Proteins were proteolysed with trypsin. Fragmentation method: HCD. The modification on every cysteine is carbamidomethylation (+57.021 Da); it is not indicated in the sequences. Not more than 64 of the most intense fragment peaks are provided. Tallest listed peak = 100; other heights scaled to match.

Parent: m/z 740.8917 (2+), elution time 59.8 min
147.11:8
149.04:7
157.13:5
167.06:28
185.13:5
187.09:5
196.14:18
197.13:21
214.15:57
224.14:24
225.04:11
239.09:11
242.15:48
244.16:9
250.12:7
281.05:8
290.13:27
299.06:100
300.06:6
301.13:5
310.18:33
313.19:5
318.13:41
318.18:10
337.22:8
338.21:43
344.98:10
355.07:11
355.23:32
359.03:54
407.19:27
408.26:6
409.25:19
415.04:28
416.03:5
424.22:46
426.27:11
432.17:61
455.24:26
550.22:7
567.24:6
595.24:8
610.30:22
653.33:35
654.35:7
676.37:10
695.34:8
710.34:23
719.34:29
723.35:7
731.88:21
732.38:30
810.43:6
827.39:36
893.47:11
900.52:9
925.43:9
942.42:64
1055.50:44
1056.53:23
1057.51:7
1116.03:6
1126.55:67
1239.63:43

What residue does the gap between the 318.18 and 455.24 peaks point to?
Difference 137.06, in line with histidine (H) (residue mass 137.06).

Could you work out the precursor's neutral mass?
1479.769 Da. Working: subtract the proton mass 1.00728 from the m/z, then multiply by 2.

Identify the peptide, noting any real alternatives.
- QLIAIDSSPTHGNK | 99%

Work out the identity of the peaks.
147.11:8 y1
149.04:7 none
157.13:5 int(IA-CO)
167.06:28 none
185.13:5 int(IA)
187.09:5 none
196.14:18 none
197.13:21 none
214.15:57 a2
224.14:24 b2-H2O
225.04:11 none
239.09:11 none
242.15:48 b2
244.16:9 none
250.12:7 none
281.05:8 none
290.13:27 none
299.06:100 none
300.06:6 none
301.13:5 none
310.18:33 none
313.19:5 none
318.13:41 none
318.18:10 y3
337.22:8 b3-H2O
338.21:43 b3-NH3
344.98:10 none
355.07:11 none
355.23:32 b3
359.03:54 none
407.19:27 none
408.26:6 b4-H2O
409.25:19 b4-NH3
415.04:28 none
416.03:5 none
424.22:46 none
426.27:11 b4
432.17:61 none
455.24:26 y4
550.22:7 none
567.24:6 none
595.24:8 none
610.30:22 none
653.33:35 y6
654.35:7 none
676.37:10 none
695.34:8 none
710.34:23 none
719.34:29 none
723.35:7 y7-NH3
731.88:21 p-H2O++
732.38:30 p-NH3++
810.43:6 b8-H2O
827.39:36 y8
893.47:11 none
900.52:9 none
925.43:9 none
942.42:64 y9
1055.50:44 y10
1056.53:23 none
1057.51:7 none
1116.03:6 none
1126.55:67 y11
1239.63:43 y12

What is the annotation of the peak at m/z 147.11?
What appears at m/z 147.11 is y1, namely the last residue (K), charge 1+.

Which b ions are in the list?
b2, b3 and b4.

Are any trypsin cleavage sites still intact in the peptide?
Missed sites: 0.

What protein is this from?
Succinyl-diaminopimelate desuccinylase (B9G79_17645, A0A1Z3NCR9, Bdellovibrio bacteriovorus), residues 9 to 22.